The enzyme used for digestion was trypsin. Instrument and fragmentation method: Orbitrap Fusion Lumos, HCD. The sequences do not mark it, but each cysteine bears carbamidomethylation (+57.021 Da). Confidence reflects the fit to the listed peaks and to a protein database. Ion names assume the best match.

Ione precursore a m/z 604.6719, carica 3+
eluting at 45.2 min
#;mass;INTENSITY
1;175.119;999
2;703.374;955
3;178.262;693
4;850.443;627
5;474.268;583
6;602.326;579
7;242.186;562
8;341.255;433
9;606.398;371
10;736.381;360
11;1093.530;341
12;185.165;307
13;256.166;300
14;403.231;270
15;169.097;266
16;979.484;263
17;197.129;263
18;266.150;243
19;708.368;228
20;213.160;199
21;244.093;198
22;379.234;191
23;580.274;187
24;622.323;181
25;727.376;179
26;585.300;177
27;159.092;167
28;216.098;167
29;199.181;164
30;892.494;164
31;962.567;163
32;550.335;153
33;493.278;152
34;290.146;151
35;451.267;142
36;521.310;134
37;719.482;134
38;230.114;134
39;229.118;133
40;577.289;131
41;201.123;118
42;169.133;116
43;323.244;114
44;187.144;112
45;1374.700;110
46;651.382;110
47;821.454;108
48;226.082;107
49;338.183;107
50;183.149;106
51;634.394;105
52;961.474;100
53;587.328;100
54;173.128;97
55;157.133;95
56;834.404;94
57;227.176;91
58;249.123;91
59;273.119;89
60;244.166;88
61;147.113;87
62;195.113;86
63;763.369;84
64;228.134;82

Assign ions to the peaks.
175.119 y1+ +R
290.146 y2+ +D
403.231 y3+ +L
474.268 y4+ +A
602.326 y5+ +Q
703.374 y6+ +T
850.443 y7+ +F
979.484 y8+ +Q(+0.98)
1093.530 y9+ +N
1374.700 y12+ +PAI
736.381 y13++ +P
242.186 b2+ +LK
341.255 b3+ +V
606.398 b6+ +PPA
719.482 b7+ +I
962.567 b9+ +NQ(+0.98)
273.119 y2-NH3+
585.300 y5-NH3+
961.474 y8-H2O+
727.376 y13-H2O++
323.244 b3-H2O+
169.097 internal PA
169.133 internal VP-CO
195.113 internal PP
197.129 internal VP
201.123 internal LD-CO
216.098 internal NQ(+0.98)-CO
228.134 internal IN
229.118 internal LD
230.114 internal TQ
244.093 internal NQ(+0.98)
249.123 internal FT
266.150 internal PPA
379.234 internal PPAI
493.278 internal PPAIN
622.323 internal PPAINQ(+0.98)

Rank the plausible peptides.
LKVPPAINQ(+0.98)FTQALDR
Reliability: 90%
Other candidates: LKVPPAIN(+0.98)QFTQALDR 10%
The fragments leave the site open.

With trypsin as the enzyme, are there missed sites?
1 (after K2).

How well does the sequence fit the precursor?
-0.1 ppm, based on a calculated m/z of 604.6720.